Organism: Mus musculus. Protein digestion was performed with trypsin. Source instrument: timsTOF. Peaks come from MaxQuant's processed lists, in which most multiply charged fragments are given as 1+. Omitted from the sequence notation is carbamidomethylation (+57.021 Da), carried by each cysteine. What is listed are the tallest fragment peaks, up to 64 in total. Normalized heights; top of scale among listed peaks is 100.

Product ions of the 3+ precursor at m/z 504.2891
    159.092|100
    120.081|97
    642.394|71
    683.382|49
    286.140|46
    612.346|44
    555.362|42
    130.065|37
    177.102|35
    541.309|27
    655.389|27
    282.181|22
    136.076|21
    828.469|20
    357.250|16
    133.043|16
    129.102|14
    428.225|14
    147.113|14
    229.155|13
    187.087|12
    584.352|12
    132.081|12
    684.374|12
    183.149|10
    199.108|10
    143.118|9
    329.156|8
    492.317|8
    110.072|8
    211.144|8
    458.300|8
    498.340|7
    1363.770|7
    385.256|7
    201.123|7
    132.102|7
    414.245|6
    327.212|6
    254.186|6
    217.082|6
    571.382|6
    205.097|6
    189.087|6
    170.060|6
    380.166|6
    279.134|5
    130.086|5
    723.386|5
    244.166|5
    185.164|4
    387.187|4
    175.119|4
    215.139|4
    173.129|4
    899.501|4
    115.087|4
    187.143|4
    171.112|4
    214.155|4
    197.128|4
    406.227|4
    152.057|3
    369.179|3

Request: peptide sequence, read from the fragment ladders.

The 3+ precursor at m/z 504.2891 corresponds to a neutral mass of 1509.845 Da.

From a start of water plus a proton (19.018), the y ions read from the C-terminal end:
y1 132.102: +113.084 = L/I
y2 229.155: +97.053 = P
y3 385.256: +156.101 = R
y4 498.340: +113.084 = L/I
y5 555.362: +57.022 = G
y6 642.394: +87.032 = S
y7 828.469: +186.075 = W
y8 899.501: +71.032 = A
Last y -> MH+ (whole peptide): 611.35 = an unresolved gap

b ions: N-terminus first, starting mass one proton (1.007):
b 329.156: +328.149 = an unresolved gap
b 428.225: +99.069 = V
b 541.309: +113.084 = L/I
b 612.346: +71.037 = A
b 683.382: +71.036 = A

Combined: {328.149}VLAAWSGLRPL. These steps give only the mass of each gap. Leu and Ile weigh the same, so both are written L.

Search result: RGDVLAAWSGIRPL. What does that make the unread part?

- RGD: calculated 328.150, observed 328.149
Calculated mass 1509.842 Da; observed 1509.845 Da.

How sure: confident
What each peak is: 132.102 y1, 229.155 y2, 385.256 y3, 498.340 y4, 555.362 y5, 642.394 y6, 828.469 y7, 899.501 y8, 329.156 b3, 428.225 b4, 541.309 b5, 612.346 b6, 683.382 b7, 211.144 y2-H2O, 406.227 y7-NH3(2+), 584.352 a6, 655.389 a7, 143.118 int GI-CO, 171.112 int GI, 327.212 int GIR, 414.245 int SGIR, 159.092 imm. W